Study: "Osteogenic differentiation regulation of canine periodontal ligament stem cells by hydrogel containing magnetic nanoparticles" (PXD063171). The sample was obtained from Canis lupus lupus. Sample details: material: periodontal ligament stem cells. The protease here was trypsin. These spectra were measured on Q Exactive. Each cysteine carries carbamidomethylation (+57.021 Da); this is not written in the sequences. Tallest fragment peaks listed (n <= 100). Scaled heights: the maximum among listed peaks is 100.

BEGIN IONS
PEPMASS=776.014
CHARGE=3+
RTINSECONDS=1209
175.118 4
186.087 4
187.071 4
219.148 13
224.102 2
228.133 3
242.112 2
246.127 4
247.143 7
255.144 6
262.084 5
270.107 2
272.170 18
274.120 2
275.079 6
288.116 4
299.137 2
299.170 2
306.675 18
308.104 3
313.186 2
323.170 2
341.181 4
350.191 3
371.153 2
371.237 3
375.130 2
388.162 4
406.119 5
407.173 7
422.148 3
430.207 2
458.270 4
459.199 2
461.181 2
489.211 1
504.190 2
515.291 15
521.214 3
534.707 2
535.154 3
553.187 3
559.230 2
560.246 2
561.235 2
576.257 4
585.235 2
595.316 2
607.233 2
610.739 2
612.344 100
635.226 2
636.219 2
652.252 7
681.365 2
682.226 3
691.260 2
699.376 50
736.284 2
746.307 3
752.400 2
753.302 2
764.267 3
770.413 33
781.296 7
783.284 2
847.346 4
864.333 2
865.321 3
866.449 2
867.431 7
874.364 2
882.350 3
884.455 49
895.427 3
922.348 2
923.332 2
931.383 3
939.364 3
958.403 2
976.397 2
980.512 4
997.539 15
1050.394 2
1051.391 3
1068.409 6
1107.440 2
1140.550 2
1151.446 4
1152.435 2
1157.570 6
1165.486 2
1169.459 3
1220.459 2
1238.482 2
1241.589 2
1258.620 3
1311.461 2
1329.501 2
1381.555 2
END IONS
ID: VFCNMETGETCLNASPGSVPR, almost certain
Molecular formula: C95H152N28O34S3
Theoretical neutral mass: 2325.0188 Da
Matched intensity: 87%
Cleavages seen: 19 of 20
Precursor neutral mass: 2325.020 Da
Order taken from the database: V1-F2
Labelled peaks: 612.344 y6 | 699.376 y7 | 884.455 y9 | 770.413 y8 | 306.675 y6(2+) | 272.170 y2 | 997.539 y10 | 515.291 y5 | 219.148 a2 | 867.431 y9-NH3 | 652.252 b5 | 247.143 b2 | 407.173 b3 | 781.296 b6 | 275.079 internal CN | 1157.570 y11 | 1068.409 b9 | 255.144 y2-NH3 | 262.084 internal TC | 406.119 internal CNM | 980.512 y10-NH3 | 1151.446 b10-H2O | 341.181 internal PGSV | 175.118 y1 | 288.116 internal ETG | 246.127 internal CL-CO | 187.071 internal GE | 388.162 internal CLN | 458.270 y4 | 186.087 internal NA | 939.364 b8 | 371.237 y3 | 521.214 b4 | 350.191 y7(2+) | 308.104 internal FC | 764.267 b6-NH3 | 422.148 internal FCN | 865.321 b7-NH3 | 228.133 internal LN | 1051.391 b9-NH3 | 1258.620 y12 | 882.350 b7 | 553.187 internal FCNM | 1169.459 b10 | 1152.435 b10-NH3 | 922.348 b8-NH3 | 1140.550 y11-NH3 | 752.400 y8-H2O | 1050.394 b9-H2O | 864.333 b7-H2O | 274.120 internal CL | 242.112 internal SPG | 635.226 b5-NH3 | 504.190 b4-NH3 | 595.316 y6-NH3 | 866.449 y9-H2O | 224.102 internal SPG-H2O | 375.130 internal NME | 1241.589 y12-NH3 | 681.365 y7-H2O | 270.107 internal ETG-H2O | 299.170 internal LNA | 459.199 internal CLNA | 753.302 a6 | 489.211 internal TCLN
Probably co-isolated: AVSESFGPGEWDDR (2+), giving 874.364 y7 | 931.383 y8 | 1165.486 y10 | 1381.555 y12